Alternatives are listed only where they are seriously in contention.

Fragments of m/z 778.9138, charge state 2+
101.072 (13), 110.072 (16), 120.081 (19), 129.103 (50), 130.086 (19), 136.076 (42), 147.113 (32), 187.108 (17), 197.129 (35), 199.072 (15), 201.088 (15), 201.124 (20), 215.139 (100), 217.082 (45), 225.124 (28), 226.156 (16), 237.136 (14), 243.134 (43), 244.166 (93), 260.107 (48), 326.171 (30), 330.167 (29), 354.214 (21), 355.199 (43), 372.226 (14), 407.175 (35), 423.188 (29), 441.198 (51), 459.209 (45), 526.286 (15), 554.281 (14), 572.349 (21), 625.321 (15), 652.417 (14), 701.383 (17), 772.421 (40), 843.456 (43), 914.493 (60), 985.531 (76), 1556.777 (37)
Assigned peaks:
* 101.072 = immonium Q
* 129.103 = y1-H2O
* 130.086 = y1-NH3
* 147.113 = y1
* 199.072 = int(TD-H2O)
* 201.088 = int(AE)
* 201.124 = int(SL)
* 215.139 = a2
* 217.082 = int(TD)
* 225.124 = b2-H2O
* 226.156 = y2-H2O
* 243.134 = b2
* 244.166 = y2
* 326.171 = b3-H2O
* 330.167 = int(ITD)
* 354.214 = y3-H2O
* 355.199 = y3-NH3
* 372.226 = y3
* 441.198 = b4-H2O
* 459.209 = b4
* 554.281 = b5-H2O
* 625.321 = b6-H2O
* 701.383 = y6
* 772.421 = y7
* 843.456 = y8
* 914.493 = y9
* 985.531 = y10
Assignment: EITDIAAAAESLQPK [confident]
PTMs: none; Intensity explained: 74%; From protein: Helicase SRCAP (SRCAP, Q6ZRS2); Position in protein: 583-597; Organism: Homo sapiens; Measured neutral mass: 1555.813 Da

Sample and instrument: Derived from Homo sapiens. Sample details: strain: HCT116 RAD21-mAID-mClover OsTIR1; material: chromatin-bound protein immunoprecipitate. The sample was digested using trypsin. The mass spectrometer used for acquisition was Q Exactive. The peak lists were processed by MaxQuant, which moves fragments of known charge to their 1+ m/z.